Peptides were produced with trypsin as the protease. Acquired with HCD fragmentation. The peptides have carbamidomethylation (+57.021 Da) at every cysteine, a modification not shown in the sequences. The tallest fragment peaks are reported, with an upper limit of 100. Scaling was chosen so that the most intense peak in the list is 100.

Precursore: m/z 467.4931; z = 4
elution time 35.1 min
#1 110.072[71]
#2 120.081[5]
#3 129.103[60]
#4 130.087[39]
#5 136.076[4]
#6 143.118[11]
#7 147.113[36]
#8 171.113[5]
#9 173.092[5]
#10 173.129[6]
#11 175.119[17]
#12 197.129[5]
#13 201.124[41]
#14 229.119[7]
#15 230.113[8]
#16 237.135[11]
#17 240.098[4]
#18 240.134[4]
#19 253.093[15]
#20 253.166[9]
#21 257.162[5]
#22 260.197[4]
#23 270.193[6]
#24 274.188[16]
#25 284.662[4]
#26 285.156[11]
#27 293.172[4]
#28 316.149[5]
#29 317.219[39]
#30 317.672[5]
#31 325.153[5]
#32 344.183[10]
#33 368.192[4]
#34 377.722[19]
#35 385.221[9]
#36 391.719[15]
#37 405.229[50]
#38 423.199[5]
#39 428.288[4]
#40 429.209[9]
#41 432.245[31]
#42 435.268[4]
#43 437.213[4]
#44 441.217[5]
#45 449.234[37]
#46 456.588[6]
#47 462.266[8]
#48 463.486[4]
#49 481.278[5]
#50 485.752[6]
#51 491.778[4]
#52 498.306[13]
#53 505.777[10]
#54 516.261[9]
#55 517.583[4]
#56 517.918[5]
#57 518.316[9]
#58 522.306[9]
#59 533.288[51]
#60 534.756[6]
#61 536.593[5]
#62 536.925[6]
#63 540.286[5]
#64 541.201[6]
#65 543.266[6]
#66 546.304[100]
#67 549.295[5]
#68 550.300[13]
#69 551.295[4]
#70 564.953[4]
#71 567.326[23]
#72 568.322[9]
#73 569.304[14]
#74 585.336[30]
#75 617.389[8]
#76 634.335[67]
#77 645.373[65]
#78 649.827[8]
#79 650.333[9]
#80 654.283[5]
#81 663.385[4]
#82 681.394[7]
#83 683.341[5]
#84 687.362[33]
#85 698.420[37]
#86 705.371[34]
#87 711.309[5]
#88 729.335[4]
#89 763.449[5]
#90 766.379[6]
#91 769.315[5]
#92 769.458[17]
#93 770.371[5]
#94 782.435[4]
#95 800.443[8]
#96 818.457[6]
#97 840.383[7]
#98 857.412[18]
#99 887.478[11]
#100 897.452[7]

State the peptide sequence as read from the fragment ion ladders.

For the precursor at m/z 467.4931 in charge state 4+, the neutral mass is 1865.943 Da.

y series (read from the C-terminus; start 19.018, water plus a proton):
y1 147.113: +128.095 = K
y2 260.197: +113.084 = L/I
y3 317.219: +57.022 = G
y4 432.245: +115.026 = tentatively D
y5 569.304: +137.059 = H
y6 683.341: +114.037 = N
y8 857.412: +174.071 = tentatively S + S
Step from the final y ion to the whole peptide (MH+): 1009.54 = an unassigned stretch

b series from the N-terminal end, starting value H+ (1.007):
b2 270.193: +269.186 = possibly L/I + R
b4 546.304: +276.111 = possibly E + F
b5 645.373: +99.069 = V
b6 782.435: +137.062 = H
b7 897.452: +115.017 = D

b 897.452 plus y 857.412 differs from the neutral mass plus two protons by 113.09 = L/I

So far the sequence reads [269.186][276.111]VHDL[174.071]NH[115.026]GLK, with masses in place of the unread parts. Leu and Ile weigh the same, so both are written L.

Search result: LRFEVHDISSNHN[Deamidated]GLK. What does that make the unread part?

269.186: LR, 269.185 by calculation
276.111: FE, 276.111 by calculation
174.071: SS, 174.064 by calculation
115.026: N[Deamidated], 115.027 by calculation
The whole peptide comes to 1865.938 Da, against 1865.943 measured.

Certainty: near certain, 99%
Fragment ions: 110.072 is imm(H); 120.081 is imm(F); 129.103 is y1-H2O; 130.087 is y1-NH3; 143.118 is int(GL-CO); 147.113 is y1; 171.113 is int(GL); 173.129 is int(IS-CO); 201.124 is int(IS); 229.119 is int(EV); 237.135 is int(VH); 253.093 is int(HD); 253.166 is b2-NH3; 260.197 is y2; 270.193 is b2; 285.156 is y5++; 316.149 is int(DIS); 317.219 is y3; 391.719 is b6++; 423.199 is int(HN[Deamidated]GL); 429.209 is y8++; 432.245 is y4; 449.234 is b7++; 485.752 is y9++; 505.777 is b8++; 517.583 is b13+++; 517.918 is b13+++ 13C; 534.756 is y10-NH3++; 536.593 is b14+++; 536.925 is b14+++ 13C; 540.286 is b9-H2O++; 543.266 is y10++; 546.304 is b4; 549.295 is b9++; 569.304 is y5; 645.373 is b5; 649.827 is b11++; 650.333 is b11++ 13C; 683.341 is y6; 782.435 is b6; 840.383 is y8-NH3; 857.412 is y8; 897.452 is b7